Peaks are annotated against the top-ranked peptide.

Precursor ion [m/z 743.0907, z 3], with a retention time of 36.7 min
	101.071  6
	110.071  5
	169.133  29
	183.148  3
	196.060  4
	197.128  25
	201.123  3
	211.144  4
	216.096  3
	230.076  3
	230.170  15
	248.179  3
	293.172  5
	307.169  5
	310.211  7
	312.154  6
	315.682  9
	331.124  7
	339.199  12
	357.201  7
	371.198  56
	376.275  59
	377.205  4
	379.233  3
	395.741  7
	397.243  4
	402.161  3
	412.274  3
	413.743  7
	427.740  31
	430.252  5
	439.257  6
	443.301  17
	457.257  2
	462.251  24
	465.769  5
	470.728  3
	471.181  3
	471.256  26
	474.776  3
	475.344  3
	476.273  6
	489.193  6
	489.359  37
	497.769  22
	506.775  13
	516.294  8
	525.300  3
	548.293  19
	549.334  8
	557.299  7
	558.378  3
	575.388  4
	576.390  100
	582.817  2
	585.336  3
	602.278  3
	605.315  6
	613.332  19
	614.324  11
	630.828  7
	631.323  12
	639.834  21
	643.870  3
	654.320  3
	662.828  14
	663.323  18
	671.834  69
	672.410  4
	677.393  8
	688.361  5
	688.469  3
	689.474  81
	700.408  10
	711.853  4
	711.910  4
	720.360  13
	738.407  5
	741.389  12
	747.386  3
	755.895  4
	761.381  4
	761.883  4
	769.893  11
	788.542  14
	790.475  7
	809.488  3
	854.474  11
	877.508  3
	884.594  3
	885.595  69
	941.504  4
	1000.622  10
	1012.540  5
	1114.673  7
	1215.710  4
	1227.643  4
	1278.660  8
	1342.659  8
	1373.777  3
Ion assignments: [(101.07, "imm(Q)"), (110.07, "imm(H)"), (169.13, "internal-PV-CO"), (197.13, "internal-PV"), (201.12, "internal-LS"), (216.10, "internal-TN"), (230.08, "internal-ND"), (230.17, "whole tag"), (307.17, "b3++"), (310.21, "internal-PVL"), (312.15, "internal-DPV"), (331.12, "internal-TND"), (371.20, "b4++"), (376.28, "y1+"), (377.21, "b1+"), (397.24, "internal-PVLS"), (402.16, "internal-ATND"), (412.27, "b2-CH4SO+"), (427.74, "b5++"), (443.30, "y6++"), (462.25, "b6-H2O++"), (471.26, "b6++"), (476.27, "b2+"), (489.36, "y2+"), (497.77, "b7-H2O++"), (506.78, "b7++"), (548.29, "b8-H2O++"), (549.33, "b3-CH4SO+"), (557.30, "b8++"), (558.38, "y3-H2O+"), (576.39, "y3+"), (585.34, "a3+"), (605.32, "b9-H2O++"), (613.33, "b3+"), (614.32, "b9++"), (662.83, "b10-H2O++"), (663.32, "b10-NH3++"), (671.83, "b10++"), (677.39, "b4-CH4SO+"), (689.47, "y4+"), (711.85, "b11-NH3++"), (720.36, "b11++"), (741.39, "b4+"), (761.38, "b12-NH3++"), (761.88, "b12-NH3++ isotope"), (769.89, "b12++"), (788.54, "y5+"), (790.48, "b5-CH4SO+"), (854.47, "b5+"), (877.51, "b6-CH4SO+"), (885.60, "y6+"), (941.50, "b6+"), (1000.62, "y7+"), (1012.54, "b7+"), (1114.67, "y8+"), (1215.71, "y9+"), (1227.64, "b9+"), (1278.66, "b10-CH4SO+"), (1342.66, "b10+"), (1373.78, "y11+")]
Putative IDs: {"(tmt)-M(ox)VHQLSATNDPVLSLK(tmt)": "99%"}
Formula: C92[13C]8H169N23[15N]2O29S; Theoretical neutral mass: 2226.2448 Da; Mass error: +2.5 ppm; Intensity explained: 83%; Backbone bonds with an ion: 15 of 15; Observed mass: 2226.250 Da

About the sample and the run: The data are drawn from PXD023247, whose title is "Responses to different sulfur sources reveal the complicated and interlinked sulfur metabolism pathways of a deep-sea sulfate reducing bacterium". This sample is of Oceanidesulfovibrio marinus origin. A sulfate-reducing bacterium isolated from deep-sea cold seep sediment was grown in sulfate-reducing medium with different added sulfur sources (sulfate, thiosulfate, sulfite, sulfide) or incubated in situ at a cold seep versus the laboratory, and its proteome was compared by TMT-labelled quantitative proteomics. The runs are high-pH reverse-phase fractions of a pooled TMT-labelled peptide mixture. Conditions of this sample: run type: fraction series; strain: CS1; material: cells. Protein cleavage by trypsin. Run on Q Exactive Plus, fragmented with HCD.